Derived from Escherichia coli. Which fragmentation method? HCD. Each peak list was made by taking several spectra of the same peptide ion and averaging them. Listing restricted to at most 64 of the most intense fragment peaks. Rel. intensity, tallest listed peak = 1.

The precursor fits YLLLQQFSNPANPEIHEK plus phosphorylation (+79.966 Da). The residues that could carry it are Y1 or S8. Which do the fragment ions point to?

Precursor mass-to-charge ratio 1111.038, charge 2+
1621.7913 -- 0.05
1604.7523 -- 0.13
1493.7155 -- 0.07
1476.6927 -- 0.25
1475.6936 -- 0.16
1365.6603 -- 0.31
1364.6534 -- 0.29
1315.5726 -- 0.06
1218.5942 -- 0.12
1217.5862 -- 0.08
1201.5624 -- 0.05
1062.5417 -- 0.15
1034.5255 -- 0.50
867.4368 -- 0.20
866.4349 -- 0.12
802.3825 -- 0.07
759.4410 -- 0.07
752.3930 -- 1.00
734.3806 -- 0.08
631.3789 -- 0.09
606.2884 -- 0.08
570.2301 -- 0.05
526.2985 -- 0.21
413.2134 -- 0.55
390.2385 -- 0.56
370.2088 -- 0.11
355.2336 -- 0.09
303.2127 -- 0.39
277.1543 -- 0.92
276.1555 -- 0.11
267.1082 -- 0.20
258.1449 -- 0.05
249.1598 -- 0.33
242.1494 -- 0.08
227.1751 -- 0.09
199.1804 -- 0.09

Modification at S8 explains b2 at 277.1543, b3 at 390.2385 and b5 at 631.3789; modification at Y1 does not. The modification is on S8: YLLLQQFS(+79.97)NPANPEIHEK.

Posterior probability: 0.99
Annotated peaks: 199.1804 is int. LL-CO; 227.1751 is int. LL; 242.1494 is int. LQ; 249.1598 is a2; 258.1449 is y2-H2O; 267.1082 is int. HE; 276.1555 is y2; 277.1543 is b2; 355.2336 is int. LLQ; 370.2088 is int. LQQ; 390.2385 is b3; 413.2134 is y3; 526.2985 is y4; 606.2884 is int. PEIHE; 631.3789 is b5; 734.3806 is y6-H2O; 752.3930 is y6; 759.4410 is b6; 866.4349 is y7; 867.4368 is y15-H3PO4 2+; 1034.5255 is y9; 1217.5862 is y11-H3PO4; 1315.5726 is y11; 1364.6534 is y12-H3PO4; 1365.6603 is y12-H3PO4 iso1